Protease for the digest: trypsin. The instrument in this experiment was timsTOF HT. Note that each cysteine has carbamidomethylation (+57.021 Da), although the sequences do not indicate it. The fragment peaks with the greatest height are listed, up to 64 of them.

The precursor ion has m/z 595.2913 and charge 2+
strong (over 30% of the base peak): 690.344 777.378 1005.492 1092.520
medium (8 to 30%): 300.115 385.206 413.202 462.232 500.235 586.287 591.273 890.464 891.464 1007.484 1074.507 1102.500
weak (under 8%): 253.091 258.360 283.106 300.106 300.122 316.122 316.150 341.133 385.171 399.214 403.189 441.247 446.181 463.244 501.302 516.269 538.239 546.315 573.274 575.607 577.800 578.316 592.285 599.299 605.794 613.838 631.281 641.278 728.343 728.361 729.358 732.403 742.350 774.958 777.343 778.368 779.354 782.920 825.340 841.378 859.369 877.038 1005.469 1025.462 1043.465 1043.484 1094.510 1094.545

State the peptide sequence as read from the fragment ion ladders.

For the precursor at m/z 595.2913 in charge state 2+, the neutral mass is 1188.568 Da.

Starting from water plus a proton (19.018), the y series reads from the C-terminus:
y ion 462.232: +443.214 = a gap that this step does not resolve
y ion 591.273: +129.041 = E
y ion 690.344: +99.071 = V
y ion 777.378: +87.034 = S
y ion 890.464: +113.086 = L/I
y ion 1005.492: +115.028 = D
y ion 1092.520: +87.028 = S
Last y ion to MH+: 97.06 = P

b ions in order from the N-terminus, measured from a proton (1.007):
b ion 300.122: +299.115 = a gap that this step does not resolve
b ion 413.202: +113.080 = L/I
b ion 500.235: +87.033 = S
b ion 599.299: +99.064 = V
b ion 728.343: +129.044 = E
b ion 1043.465: +315.122 = tentatively E + W, order unknown
From the last b ion up to MH+ less water: 128.10 = K

Combined: PSDLSVE<gap 315.122>K. These steps give only the mass of each gap. L = Leu or Ile.

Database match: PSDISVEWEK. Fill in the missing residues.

Gap 315.122 -> WE (315.122)
Its calculated mass is 1188.566 Da, and the precursor gives 1188.568.

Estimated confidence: very high
Fragment annotation: 462.232 y3+; 591.273 y4+; 690.344 y5+; 777.378 y6+; 890.464 y7+; 1005.492 y8+; 1092.520 y9+; 300.122 b3+; 413.202 b4+; 500.235 b5+; 599.299 b6+; 728.343 b7+; 1043.465 b9+; 1074.507 y9-H2O+; 1025.462 b9-H2O+; 385.206 a4+; 586.287 parent-H2O++; 316.150 internal SDI